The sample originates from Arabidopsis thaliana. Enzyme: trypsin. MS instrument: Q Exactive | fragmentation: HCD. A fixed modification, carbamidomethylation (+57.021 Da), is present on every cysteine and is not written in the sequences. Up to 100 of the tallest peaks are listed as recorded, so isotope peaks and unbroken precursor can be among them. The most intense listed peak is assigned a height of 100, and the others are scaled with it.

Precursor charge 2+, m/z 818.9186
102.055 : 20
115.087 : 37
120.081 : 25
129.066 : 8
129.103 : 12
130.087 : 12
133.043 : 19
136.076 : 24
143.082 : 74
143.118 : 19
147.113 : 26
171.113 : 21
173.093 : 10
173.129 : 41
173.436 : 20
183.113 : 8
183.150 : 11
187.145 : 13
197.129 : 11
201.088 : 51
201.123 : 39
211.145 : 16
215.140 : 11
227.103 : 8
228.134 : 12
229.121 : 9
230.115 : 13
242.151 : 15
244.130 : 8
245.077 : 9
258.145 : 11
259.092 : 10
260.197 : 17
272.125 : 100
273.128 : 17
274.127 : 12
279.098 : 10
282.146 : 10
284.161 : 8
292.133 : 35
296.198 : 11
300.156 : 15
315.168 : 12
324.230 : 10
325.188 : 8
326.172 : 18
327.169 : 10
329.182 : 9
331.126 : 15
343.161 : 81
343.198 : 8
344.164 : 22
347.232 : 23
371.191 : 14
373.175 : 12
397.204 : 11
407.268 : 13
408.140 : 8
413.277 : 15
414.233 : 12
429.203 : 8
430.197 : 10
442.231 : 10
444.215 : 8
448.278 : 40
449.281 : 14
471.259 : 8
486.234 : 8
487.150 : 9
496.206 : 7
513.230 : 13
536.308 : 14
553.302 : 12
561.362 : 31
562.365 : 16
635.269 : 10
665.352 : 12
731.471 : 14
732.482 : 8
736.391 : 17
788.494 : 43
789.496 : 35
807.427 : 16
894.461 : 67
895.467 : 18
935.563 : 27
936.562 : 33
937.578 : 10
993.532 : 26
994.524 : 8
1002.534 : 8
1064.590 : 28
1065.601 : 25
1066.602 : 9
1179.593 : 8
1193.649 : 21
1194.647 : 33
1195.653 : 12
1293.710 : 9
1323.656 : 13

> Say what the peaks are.
ion	m/z
y(1) +K	147.113
y(2) +I	260.197
y(3) +F	407.268
y(4) +E	536.308
y(5) +E	665.352
y(6) +A	736.391
y(7) +A	807.427
y(8) +S	894.461
y(9) +V	993.532
y(11) +DA	1179.593
y(13) +GS	1323.656
b(2) +IS	201.123
y(1)-18	129.103
y(1)-17	130.087
b(2)-18	183.113
b(3)-18	296.198
a(2)	173.129
internal-SAA	230.115
internal-SIG	258.145
internal-AAE	272.125
internal-AVSA	329.182
internal-GSDA	331.126
internal-IGSD	373.175
immonium E	102.055
immonium F	120.081
internal-AAE iso1	273.128
y(8) iso1	895.467

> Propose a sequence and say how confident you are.
ISIGSDAVSAAEEFIK
Chance of being right: 0.90
Other candidates: none found

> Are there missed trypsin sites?
None were missed.

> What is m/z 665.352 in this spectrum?
Ion: y(5). m/z: 665.352. Corresponds to the last 5 residues (EEFIK), charge 1+.